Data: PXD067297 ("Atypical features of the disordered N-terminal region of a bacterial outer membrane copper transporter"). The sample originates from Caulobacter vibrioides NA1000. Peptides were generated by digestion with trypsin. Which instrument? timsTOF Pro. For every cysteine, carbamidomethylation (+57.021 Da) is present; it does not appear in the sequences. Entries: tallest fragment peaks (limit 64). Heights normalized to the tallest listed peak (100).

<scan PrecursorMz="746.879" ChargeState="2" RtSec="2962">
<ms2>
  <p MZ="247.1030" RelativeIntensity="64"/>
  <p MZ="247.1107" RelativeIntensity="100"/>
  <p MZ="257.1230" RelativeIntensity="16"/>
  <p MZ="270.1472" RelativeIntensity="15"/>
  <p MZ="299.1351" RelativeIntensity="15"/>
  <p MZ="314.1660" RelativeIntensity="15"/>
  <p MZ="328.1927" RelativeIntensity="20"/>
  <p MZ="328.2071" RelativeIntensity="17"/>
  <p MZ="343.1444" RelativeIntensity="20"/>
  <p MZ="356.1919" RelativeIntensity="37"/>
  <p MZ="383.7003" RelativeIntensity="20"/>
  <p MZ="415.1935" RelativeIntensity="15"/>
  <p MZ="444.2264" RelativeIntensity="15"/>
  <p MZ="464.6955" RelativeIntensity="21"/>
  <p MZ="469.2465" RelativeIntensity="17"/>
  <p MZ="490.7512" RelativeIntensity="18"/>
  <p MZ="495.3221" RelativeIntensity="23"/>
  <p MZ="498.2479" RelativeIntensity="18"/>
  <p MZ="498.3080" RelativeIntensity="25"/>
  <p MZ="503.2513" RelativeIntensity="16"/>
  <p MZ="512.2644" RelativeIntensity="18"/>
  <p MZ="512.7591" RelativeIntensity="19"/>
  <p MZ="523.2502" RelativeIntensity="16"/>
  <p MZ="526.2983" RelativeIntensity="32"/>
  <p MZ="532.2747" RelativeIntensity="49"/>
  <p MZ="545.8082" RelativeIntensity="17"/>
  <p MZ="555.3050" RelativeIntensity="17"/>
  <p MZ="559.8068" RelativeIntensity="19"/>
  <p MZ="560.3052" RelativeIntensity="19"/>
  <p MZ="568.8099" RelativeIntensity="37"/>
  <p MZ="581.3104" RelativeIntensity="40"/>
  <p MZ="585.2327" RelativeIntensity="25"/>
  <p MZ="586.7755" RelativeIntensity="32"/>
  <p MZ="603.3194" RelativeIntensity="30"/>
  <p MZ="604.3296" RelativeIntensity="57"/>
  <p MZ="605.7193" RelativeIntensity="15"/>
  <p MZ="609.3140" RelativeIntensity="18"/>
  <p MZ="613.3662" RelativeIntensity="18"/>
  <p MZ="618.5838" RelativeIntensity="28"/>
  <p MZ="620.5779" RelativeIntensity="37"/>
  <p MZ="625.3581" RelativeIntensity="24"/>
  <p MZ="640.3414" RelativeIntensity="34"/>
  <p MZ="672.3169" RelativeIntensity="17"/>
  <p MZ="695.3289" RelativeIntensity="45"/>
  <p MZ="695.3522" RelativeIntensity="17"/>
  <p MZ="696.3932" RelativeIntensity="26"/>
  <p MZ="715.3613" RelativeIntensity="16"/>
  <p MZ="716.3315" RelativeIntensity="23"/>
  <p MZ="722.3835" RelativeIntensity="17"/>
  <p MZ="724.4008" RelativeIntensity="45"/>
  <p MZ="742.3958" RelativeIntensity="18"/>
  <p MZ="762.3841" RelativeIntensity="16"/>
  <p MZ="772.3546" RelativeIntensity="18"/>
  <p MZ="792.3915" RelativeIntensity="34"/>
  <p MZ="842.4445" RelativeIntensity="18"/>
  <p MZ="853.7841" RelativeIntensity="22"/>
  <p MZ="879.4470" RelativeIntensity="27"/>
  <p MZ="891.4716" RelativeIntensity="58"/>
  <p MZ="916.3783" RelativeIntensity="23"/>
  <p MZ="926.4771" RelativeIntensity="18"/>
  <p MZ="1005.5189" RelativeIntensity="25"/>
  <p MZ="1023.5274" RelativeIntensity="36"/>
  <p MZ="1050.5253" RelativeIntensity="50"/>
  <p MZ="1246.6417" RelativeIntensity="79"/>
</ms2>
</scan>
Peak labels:
247.11	y2
257.12	b3
356.19	b4
724.40	b8
1050.53	b10
1246.64	b12
First choice: AQGVPTAVYYPVPM - leaning